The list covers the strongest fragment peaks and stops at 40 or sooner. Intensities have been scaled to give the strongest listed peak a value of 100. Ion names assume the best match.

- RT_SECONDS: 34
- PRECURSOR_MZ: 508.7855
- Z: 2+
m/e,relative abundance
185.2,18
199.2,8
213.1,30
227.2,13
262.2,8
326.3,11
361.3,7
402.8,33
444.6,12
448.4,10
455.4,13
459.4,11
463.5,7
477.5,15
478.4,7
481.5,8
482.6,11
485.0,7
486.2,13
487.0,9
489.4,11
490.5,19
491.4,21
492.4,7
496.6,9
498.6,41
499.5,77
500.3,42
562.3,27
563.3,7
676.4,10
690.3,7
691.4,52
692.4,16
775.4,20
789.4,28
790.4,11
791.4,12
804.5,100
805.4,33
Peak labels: 185.2 a2+; 213.1 b2+; 262.2 y2+; 326.3 b3+; 361.3 y3+; 402.8 y7++; 448.4 y4+; 455.4 b4+; 459.4 y8++; 499.5 precursor-H2O++; 562.3 y5+; 563.3 y5+ isotope; 691.4 y6+; 692.4 y6+ isotope; 804.5 y7+; 805.4 y7+ isotope
Call: VLIENSVSR [99%]
PTMs: none | Calculated monoisotopic mass: 1015.5662 Da | Error: -9.6 ppm | Precursor neutral mass: 1015.556 Da

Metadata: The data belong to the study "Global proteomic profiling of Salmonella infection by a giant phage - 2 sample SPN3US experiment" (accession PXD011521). Peptides were produced with trypsin as the protease. Recorded on LTQ Orbitrap Velos. Fragments were measured at unit resolution, so match them within 0.5 m/z.